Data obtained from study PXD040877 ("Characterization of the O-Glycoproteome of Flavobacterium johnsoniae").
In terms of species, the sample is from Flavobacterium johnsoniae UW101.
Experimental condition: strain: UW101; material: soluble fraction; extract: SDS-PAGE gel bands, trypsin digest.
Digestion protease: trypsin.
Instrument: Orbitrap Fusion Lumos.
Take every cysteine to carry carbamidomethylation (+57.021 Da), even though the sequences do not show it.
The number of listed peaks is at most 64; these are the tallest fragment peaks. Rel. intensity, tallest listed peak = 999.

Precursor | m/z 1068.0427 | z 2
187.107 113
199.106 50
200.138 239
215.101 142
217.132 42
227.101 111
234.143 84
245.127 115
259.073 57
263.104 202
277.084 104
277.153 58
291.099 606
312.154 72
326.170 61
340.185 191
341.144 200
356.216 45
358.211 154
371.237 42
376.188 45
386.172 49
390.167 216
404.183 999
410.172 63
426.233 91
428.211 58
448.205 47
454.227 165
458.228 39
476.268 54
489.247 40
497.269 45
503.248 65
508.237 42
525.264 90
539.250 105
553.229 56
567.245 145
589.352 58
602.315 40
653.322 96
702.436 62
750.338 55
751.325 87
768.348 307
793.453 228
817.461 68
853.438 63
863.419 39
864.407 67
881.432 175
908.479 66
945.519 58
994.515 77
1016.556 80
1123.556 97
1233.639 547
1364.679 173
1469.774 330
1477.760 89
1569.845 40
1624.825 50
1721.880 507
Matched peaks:
234.143,y(2) +SK
476.268,y(4) +EI
589.352,y(5) +I
702.436,y(6) +I
817.461,y(7) +D
945.519,y(8) +Q
1016.556,y(9) +A
1469.774,y(13)
291.099,b(2) +M[Oxidation]E[Methyl]
404.183,b(3) +L
567.245,b(4) +Y
227.101,b(2)-CH4SO
340.185,b(3)-CH4SO
386.172,b(3)-H2O
503.248,b(4)-CH4SO
602.315,b(5)-CH4SO
263.104,a(2)
376.188,a(3)
539.250,a(4)
326.170,internal-VPE
341.144,internal-PEN
356.216,internal-IIE
428.211,internal-ENIA
454.227,internal-PENI
525.264,internal-PENIA
653.322,internal-PENIAQ
Top hit: M[Oxidation]E[Methyl]LYVPENIAQDIIEISK
Assignment confidence: probable
Alternatives: none found
Elemental formula: C95H155N21O32S
Theoretical neutral mass: 2134.0868 Da
Mass error: -7.5 ppm
Bond coverage: 11 of 17
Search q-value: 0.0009
Species: Flavobacterium johnsoniae
Neutral mass: 2134.071 Da